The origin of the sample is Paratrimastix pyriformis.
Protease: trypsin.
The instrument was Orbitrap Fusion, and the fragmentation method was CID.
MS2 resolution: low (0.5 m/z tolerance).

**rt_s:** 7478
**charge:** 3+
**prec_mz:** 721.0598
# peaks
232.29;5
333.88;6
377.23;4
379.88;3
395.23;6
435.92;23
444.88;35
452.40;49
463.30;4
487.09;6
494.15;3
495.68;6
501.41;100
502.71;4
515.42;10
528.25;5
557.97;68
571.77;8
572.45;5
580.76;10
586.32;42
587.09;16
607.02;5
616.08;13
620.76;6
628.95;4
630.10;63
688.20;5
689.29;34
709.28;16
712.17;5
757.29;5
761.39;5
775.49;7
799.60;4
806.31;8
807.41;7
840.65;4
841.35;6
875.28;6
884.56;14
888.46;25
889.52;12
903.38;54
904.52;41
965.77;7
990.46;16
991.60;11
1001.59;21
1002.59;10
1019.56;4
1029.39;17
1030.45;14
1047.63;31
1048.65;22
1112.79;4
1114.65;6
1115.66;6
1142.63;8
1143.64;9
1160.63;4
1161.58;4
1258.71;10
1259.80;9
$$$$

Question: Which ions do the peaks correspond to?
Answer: 395.23 y3 +YGR; 494.15 y4 +V; 709.28 y6 +SQ; 806.31 y7 +P; 903.38 y8 +P; 452.40 y8^2+; 990.46 y9 +S; 495.68 y9^2+; 1047.63 y10 +G; 1160.63 y11 +L; 580.76 y11^2+; 528.25 b3 +(+229.16)-NAI; 775.49 b5 +C(+57.02)S; 888.46 b6 +L; 444.88 b6^2+; 1001.59 b7 +I; 501.41 b7^2+; 1114.65 b8 +L; 557.97 b8^2+; 586.32 b9^2+ +G; 1258.71 b10 +S; 630.10 b10^2+; 377.23 y3-H2O; 515.42 y10-H2O^2+; 571.77 y11-H2O^2+; 757.29 b5-H2O; 761.39 b13-H2O^2+; 1143.64 a9 or y11-NH3; 889.52 b6 13C; 991.60 y9 13C; 1002.59 b7 13C; 1048.65 y10 13C; 1259.80 b10 13C

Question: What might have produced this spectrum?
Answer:
1) (+229.16)-NAIC(+57.02)SLILGSPPSQVYGR (prob. 0.99)

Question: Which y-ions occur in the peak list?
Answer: y3, y4, y6, y7, y8, y9, y10 and y11.